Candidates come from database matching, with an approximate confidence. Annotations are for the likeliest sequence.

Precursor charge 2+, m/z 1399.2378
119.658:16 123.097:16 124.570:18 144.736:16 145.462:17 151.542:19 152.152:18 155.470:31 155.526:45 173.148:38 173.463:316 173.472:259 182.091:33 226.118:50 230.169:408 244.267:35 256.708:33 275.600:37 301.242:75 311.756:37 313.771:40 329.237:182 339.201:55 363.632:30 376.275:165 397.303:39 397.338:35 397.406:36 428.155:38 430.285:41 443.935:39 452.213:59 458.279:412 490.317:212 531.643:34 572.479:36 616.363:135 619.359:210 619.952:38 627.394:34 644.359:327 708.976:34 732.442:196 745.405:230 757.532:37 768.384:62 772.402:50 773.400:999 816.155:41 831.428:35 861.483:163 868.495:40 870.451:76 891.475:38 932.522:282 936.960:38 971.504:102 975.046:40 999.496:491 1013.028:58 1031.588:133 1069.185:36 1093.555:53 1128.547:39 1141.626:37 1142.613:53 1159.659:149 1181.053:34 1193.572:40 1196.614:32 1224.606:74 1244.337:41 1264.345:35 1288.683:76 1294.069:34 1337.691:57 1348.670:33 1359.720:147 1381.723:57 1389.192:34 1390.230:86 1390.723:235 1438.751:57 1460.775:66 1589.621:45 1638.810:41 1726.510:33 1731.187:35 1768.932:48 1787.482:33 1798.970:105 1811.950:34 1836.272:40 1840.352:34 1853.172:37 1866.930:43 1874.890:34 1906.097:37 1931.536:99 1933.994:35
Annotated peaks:
376.275 y1 +K[TMT6plex]
490.317 y2 +N
619.359 y3 +E
732.442 y4 +L
861.483 y5 +E
932.522 y6 +A
1031.588 y7 +V
1288.683 y9 +EQ
1359.720 y10 +A
1460.775 y11 +T
1798.970 y14 +PQL
1013.028 y16++ +PE
329.237 b1 +[TMT6plex]-V
458.279 b2 +E
644.359 b3 +W
773.400 b4 +E
870.451 b5 +P
999.496 b6 +E
1224.606 b8 +PQ
1337.691 b9 +L
1638.810 b12 +TAE
1142.613 y8-NH3
891.475 y14-NH3++
301.242 a1
430.285 a2
616.363 a3
745.405 a4
971.504 a6
1196.614 a8
1390.230 p-H2O++
1390.723 p-NH3++
226.118 internal PQ
339.201 internal PQL
452.213 internal PEPQ
230.169 whole tag
Interpretation: [TMT6plex]-VEWEPEPQLTAEQVAELENK[TMT6plex]
Confidence: 0.99
Molecular formula: C119[13C]8H199N27[15N]2O41
Monoisotopic mass: 2796.4587 Da
Mass error: +0.8 ppm
Matched intensity: 67%
Bonds covered: 18 of 19
From protein: NADH-ubiquinone oxidoreductase-like protein (CTHT_0029890, G0S8H4)
Neutral mass: 2796.461 Da
Residues the ladder does not order: P7-Q8

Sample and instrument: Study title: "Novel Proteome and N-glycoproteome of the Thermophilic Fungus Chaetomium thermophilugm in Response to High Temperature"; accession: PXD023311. Material from Thermochaetoides thermophila was analysed. The sample: strain: CGMCC 3.17990; material: mycelium; medium: CCM medium; time: 3 days growth; temperature: 30, 50 and 55 °C mixed in one TMT set; fraction: 5. Enzyme: trypsin. MS instrument: Q Exactive Plus | fragmentation: HCD.